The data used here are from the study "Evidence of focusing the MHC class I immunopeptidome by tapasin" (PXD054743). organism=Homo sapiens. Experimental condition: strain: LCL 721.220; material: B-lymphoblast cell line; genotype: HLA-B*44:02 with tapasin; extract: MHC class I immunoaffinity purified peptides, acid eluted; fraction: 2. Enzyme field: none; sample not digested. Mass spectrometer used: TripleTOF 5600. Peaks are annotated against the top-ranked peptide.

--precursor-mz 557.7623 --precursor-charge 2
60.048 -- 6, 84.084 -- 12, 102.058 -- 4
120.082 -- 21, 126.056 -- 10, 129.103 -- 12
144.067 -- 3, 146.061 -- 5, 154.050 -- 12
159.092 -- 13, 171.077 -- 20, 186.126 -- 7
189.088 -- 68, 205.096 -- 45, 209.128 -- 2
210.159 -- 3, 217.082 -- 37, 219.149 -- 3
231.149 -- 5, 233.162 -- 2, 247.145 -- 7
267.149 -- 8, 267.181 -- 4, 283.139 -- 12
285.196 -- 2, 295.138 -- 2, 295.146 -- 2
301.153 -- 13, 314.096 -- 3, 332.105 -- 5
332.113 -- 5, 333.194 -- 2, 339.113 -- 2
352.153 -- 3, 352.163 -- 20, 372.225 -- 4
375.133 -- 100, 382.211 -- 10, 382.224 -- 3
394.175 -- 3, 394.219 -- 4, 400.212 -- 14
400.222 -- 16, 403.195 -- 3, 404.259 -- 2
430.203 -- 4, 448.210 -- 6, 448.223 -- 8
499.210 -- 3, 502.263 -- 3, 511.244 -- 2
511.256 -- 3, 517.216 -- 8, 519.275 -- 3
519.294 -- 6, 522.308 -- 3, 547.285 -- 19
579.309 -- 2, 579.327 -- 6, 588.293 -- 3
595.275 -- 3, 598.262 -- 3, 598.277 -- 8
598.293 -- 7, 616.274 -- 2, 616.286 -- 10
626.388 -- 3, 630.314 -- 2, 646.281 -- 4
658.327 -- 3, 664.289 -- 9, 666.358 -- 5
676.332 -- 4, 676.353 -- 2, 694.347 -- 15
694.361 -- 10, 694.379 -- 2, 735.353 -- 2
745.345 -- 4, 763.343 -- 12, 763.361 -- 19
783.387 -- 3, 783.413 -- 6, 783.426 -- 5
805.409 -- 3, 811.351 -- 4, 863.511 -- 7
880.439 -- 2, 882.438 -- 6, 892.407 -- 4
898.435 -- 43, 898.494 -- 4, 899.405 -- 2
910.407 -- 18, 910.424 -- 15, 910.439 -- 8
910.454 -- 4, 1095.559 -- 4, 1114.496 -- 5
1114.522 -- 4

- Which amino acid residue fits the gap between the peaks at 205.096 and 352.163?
  The gap comes to 147.067. The residue that fits is phenylalanine (F), residue mass 147.068.

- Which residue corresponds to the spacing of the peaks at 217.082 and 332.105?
  Here the gap is 115.023, a match for aspartate (D) with its residue mass of 115.027.

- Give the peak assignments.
  205.10 [y1 +W] | 352.16 [y2 +F] | 598.29 [y4 +VF] | 783.41 [y6 +GK] | 898.44 [y7 +D] | 217.08 [b2 +SE] | 332.11 [b3 +D] | 517.22 [b5 +GK] | 616.29 [b6 +V] | 763.36 [b7 +F] | 910.42 [b8 +F] | 880.44 [y7-18] | 314.10 [b3-18] | 499.21 [b5-18] | 598.28 [b6-18] | 745.35 [b7-18] | 892.41 [b8-18] | 189.09 [a2] | 588.29 [a6] | 120.08 [imm. F] | 159.09 [imm. W]

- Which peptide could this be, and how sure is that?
    SEDGKVFFW (99%)

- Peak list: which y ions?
  y1, y2, y4, y6 and y7.

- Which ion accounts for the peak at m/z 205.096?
  The signal at m/z 205.096 corresponds to y1, namely the last residue (W), charge 1+.

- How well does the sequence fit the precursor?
  Referenced to the computed m/z of 557.7638, the error is -2.7 ppm.

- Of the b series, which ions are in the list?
  b2, b3, b5, b6, b7 and b8.